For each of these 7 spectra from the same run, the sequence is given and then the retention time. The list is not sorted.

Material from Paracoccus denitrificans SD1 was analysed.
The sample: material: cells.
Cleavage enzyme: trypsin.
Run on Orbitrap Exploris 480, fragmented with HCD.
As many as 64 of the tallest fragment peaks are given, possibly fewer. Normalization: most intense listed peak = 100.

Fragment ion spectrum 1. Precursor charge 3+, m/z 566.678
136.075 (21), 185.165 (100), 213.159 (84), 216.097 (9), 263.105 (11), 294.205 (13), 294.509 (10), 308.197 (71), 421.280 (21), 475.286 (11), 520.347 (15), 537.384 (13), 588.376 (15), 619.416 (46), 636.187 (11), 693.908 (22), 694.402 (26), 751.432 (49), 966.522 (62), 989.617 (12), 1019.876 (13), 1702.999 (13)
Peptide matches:
1. VIVPPLISQYLNLTK | confident, 99%
Matched peaks:
136.075,immonium Y
185.165,a2
213.159,b2
216.097,int SQ
308.197,int PPL
421.280,int PPLI
475.286,y4
588.376,y5
619.416,b6
693.908,y12++
751.432,y6
966.522,y8
Eluted at 110.1 min

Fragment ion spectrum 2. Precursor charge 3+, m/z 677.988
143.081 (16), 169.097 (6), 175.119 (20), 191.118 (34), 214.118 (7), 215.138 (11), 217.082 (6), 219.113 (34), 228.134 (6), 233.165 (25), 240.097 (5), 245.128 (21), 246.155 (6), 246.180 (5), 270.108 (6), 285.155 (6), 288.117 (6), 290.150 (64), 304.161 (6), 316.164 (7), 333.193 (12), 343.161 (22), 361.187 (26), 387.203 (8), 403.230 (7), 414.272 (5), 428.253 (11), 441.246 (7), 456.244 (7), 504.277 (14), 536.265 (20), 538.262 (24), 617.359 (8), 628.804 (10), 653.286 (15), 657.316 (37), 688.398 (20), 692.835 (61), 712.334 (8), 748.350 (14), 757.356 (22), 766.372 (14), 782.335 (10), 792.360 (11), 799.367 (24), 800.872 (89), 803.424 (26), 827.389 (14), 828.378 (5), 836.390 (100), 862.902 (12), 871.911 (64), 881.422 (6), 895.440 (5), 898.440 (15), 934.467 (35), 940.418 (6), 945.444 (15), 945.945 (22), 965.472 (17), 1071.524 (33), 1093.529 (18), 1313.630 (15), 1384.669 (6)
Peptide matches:
1. AAFAASEAGGQHMDALTVER | confident, 99%
Matched peaks:
143.081,b2
175.119,y1
191.118,int AF-CO
215.138,int LT
217.082,int SE
219.113,int AF
270.108,int ASE-H2O
288.117,int ASE
290.150,b3
304.161,y2
333.193,a4
361.187,b4
403.230,y3
504.277,y4
536.265,y9++
617.359,y5
628.804,y11++
657.316,y12++
688.398,y6
692.835,y13++
748.350,y14-H2O++
757.356,y14++
792.360,y15-NH3++
800.872,y15++
803.424,y7
827.389,y16-H2O++
836.390,y16++
862.902,y17-H2O++
871.911,y17++
934.467,y8
945.444,y18++
945.945,y18++ isotope
1071.524,y9
1313.630,y12
1384.669,y13
Further peaks fit a co-eluting peptide: FIQQAIDYEAR, charge 2, m/z 677.34; its peaks: y2 246.155, y4 538.262, y5 653.286, y6 766.372, y8 965.472, y9 1093.529
Eluted at 45.5 min

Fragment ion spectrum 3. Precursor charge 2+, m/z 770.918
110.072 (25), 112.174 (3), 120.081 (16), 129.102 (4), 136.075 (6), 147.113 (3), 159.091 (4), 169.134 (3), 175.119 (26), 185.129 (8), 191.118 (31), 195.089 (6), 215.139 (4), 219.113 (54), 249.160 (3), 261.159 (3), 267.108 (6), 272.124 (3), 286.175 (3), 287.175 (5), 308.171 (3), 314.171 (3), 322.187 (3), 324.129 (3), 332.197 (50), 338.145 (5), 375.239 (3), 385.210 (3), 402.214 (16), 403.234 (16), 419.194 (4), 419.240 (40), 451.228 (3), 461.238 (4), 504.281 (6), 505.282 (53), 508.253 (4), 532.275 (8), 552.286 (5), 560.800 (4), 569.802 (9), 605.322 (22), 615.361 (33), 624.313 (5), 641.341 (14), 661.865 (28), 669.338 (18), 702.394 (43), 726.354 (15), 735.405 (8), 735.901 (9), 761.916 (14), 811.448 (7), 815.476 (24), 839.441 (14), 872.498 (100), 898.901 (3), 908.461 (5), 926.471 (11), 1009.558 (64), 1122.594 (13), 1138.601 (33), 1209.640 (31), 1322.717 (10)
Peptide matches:
1. AFLAEHGLSPVPFR | confident, 99%
Matched peaks:
110.072,immonium H
120.081,immonium F
175.119,y1
185.129,int LA
191.118,a2
195.089,int HG
219.113,b2
261.159,int FL
267.108,int EH
308.171,int HGL
314.171,int LAE
322.187,y2
324.129,int EHG
332.197,b3
338.145,int AEH
375.239,a4
402.214,y3-NH3
403.234,b4
419.240,y3
451.228,int LAEH
461.238,int FLAE
504.281,a5
505.282,y9++
532.275,b5
560.800,y10-H2O++
569.802,y10++
605.322,y11++
615.361,y5
641.341,a6
661.865,y12++
669.338,b6
702.394,y6
726.354,b7
735.405,y13++
735.901,y13++ isotope
761.916,precursor-H2O++
811.448,a8
815.476,y7
839.441,b8
872.498,y8
908.461,b9-H2O
926.471,b9
1009.558,y9
1122.594,b11
1138.601,y10
1209.640,y11
1322.717,y12
Eluted at 67.9 min

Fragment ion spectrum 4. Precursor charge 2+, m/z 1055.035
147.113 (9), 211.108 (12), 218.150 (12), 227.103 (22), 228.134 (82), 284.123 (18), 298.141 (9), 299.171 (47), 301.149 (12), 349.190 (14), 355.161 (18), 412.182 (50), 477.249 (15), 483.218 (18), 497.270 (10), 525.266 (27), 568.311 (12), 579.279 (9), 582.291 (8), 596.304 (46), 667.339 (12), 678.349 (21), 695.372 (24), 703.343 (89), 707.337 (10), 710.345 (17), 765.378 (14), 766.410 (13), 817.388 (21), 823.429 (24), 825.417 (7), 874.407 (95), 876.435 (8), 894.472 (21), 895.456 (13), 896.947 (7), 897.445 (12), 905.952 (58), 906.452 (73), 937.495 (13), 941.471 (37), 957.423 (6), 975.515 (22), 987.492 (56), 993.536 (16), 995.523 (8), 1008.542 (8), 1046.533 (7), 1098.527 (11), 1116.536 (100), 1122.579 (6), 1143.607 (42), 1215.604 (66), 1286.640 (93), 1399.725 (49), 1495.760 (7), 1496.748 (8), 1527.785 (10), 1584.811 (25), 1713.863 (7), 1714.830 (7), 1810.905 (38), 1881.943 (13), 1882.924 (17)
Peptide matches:
1. VQAPEGQLAVEIGNPEQMAK | confident, 99%
Matched peaks:
147.113,y1
211.108,b2-NH3
218.150,y2
227.103,int PE
228.134,b2
284.123,int PEG
298.141,int APE
299.171,b3
349.190,y3
355.161,int PEQ
412.182,int PEGQ
477.249,y4
497.270,a5
525.266,b5
582.291,b6
596.304,int PEGQLA
703.343,y6
710.345,b7
817.388,y7
823.429,b8
874.407,y8
894.472,b9
896.947,y17-H2O++
897.445,y17-NH3++
905.952,y17++
906.452,y17++ isotope
941.471,y18++
987.492,y9
993.536,b10
1098.527,y10-H2O
1116.536,y10
1122.579,b11
1215.604,y11
1286.640,y12
1399.725,y13
1527.785,y14
1584.811,y15
1810.905,y17
1881.943,y18
Eluted at 64.2 min

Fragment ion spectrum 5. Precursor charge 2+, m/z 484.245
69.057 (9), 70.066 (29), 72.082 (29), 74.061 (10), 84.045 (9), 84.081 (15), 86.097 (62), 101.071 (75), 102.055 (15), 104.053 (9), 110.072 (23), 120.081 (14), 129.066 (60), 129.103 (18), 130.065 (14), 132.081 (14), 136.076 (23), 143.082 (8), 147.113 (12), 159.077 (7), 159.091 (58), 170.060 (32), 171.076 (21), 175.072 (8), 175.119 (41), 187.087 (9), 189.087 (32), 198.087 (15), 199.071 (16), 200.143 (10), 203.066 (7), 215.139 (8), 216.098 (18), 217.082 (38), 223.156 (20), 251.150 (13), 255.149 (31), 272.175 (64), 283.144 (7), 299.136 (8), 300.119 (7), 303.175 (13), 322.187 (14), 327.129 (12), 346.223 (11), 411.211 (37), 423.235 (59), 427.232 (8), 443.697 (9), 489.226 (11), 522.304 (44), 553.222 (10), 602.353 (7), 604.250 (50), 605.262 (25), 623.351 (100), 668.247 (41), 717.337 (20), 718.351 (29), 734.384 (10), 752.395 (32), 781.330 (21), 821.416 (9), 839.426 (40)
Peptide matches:
1. GASETVTFR | confident, 99%
Matched peaks:
72.082,immonium V
74.061,immonium T
84.045,immonium E-H2O
101.071,a2
102.055,immonium E
120.081,immonium F
129.066,b2
159.077,int AS
175.119,y1
189.087,int SE-CO
198.087,b3-H2O
199.071,int SE-H2O
216.098,b3
217.082,int SE
303.175,y5-H2O++
322.187,y2
327.129,b4-H2O
411.211,y7-H2O++
423.235,y3
522.304,y4
623.351,y5
734.384,y6-H2O
752.395,y6
821.416,y7-H2O
839.426,y7
Eluted at 24.7 min

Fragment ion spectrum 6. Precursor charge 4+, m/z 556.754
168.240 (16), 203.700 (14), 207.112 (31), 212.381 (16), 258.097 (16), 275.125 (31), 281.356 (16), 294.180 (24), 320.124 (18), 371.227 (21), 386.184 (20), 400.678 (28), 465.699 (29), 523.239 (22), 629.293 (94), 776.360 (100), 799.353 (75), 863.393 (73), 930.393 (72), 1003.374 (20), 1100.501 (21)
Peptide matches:
1. HHTFFEMLGNFSFGDYFK | confident, 99%
Matched peaks:
275.125,b2
294.180,y2
320.124,int FGD
386.184,int HTF
465.699,b7++
523.239,b4
629.293,y5
776.360,y6
799.353,b6
863.393,y7
930.393,b7
1100.501,b9
Eluted at 110.4 min

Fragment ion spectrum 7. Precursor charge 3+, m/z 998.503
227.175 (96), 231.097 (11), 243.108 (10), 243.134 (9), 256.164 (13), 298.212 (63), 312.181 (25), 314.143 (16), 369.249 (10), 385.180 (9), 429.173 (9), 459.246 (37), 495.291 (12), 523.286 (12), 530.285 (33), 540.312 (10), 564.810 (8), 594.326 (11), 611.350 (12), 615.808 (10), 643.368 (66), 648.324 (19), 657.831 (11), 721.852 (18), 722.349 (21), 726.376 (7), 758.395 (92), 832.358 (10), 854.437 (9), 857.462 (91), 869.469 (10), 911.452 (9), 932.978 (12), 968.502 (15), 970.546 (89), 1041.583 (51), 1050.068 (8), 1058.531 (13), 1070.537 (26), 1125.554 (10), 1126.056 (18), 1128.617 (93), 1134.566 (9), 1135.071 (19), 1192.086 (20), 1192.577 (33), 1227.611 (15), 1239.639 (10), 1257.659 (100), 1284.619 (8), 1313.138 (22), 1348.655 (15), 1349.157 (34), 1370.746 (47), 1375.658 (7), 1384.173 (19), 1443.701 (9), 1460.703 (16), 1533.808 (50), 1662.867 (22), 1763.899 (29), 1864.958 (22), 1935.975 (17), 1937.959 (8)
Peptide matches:
1. ILAAGNADQGFATTEYLESALVDLAFHR | confident, 99%
Matched peaks:
227.175,b2
231.097,int TE
243.108,int AGN
243.134,int LE
256.164,int LAA
298.212,b3
312.181,y2
369.249,b4
429.173,int NADQ
459.246,y3
523.286,b6-NH3
530.285,y4
540.312,b6
564.810,y10++
594.326,b7-NH3
611.350,b7
643.368,y5
726.376,b8
758.395,y6
854.437,b9
857.462,y7
911.452,b10
932.978,y16++
968.502,y17++
970.546,y8
1041.583,y9
1058.531,b11
1070.537,y19++
1125.554,y20-H2O++
1126.056,y20-NH3++
1128.617,y10
1134.566,y20++
1135.071,y20++ isotope
1192.086,y21++
1227.611,y22++
1239.639,y11-H2O
1257.659,y11
1284.619,y23++
1313.138,y24++
1348.655,y25++
1349.157,y25++ isotope
1370.746,y12
1375.658,y26-NH3++
1384.173,y26++
1460.703,b15
1533.808,y13
1662.867,y14
1763.899,y15
1864.958,y16
1935.975,y17
Eluted at 116.6 min